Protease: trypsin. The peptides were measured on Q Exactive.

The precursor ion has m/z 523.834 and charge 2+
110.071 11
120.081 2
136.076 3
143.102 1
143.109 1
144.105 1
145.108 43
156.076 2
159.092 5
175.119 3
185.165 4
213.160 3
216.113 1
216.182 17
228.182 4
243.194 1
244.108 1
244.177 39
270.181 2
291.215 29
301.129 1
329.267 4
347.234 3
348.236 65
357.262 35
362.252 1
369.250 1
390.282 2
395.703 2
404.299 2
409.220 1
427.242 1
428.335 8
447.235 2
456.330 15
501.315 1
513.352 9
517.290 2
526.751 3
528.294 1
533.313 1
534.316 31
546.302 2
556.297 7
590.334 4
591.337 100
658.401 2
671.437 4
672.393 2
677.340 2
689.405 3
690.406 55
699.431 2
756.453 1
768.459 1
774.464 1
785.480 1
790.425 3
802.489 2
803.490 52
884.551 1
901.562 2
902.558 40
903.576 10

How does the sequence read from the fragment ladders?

The neutral mass is 1045.653 Da for the 2+ precursor at m/z 523.834.

From a start of water plus a proton (19.018), the y ions read from the C-terminal end:
y1 291.215: +272.197 = K(+144.10)
y2 348.236: +57.021 = G
y3 534.316: +186.080 = W
y4 591.337: +57.021 = G
y5 690.406: +99.069 = V
y6 803.490: +113.084 = L/I
Gap from the last y ion to MH+: 243.17 = V with the terminal +144.10

Take a proton (1.007) as the start and read the b series from the N-terminus:
b1 244.177: +243.170 = V with the terminal +144.10
b2 357.262: +113.085 = L/I
b3 456.330: +99.068 = V
b4 513.352: +57.022 = G
b5 699.431: +186.079 = W
b6 756.453: +57.022 = G
Subtract the last b ion from the whole peptide (MH+, less water): 272.20 = K(+144.10)

matched_peptide = [iTRAQ4plex]-VLVGWGK[iTRAQ4plex]; calculated_mass = 1045.653 Da. The mass differences alone cannot distinguish L from I.

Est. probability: 0.99
Peaks accounted for: 291.215 y1; 348.236 y2; 534.316 y3; 591.337 y4; 690.406 y5; 803.490 y6; 244.177 b1; 357.262 b2; 456.330 b3; 513.352 b4; 699.431 b5; 756.453 b6; 517.290 y3-NH3; 216.182 a1; 329.267 a2; 428.335 a3; 671.437 a5; 185.165 internal LV-CO; 213.160 internal LV; 216.113 internal GW-CO; 244.108 internal GW; 270.181 internal LVG; 301.129 internal GWG; 159.092 immonium W; 145.108 intact tag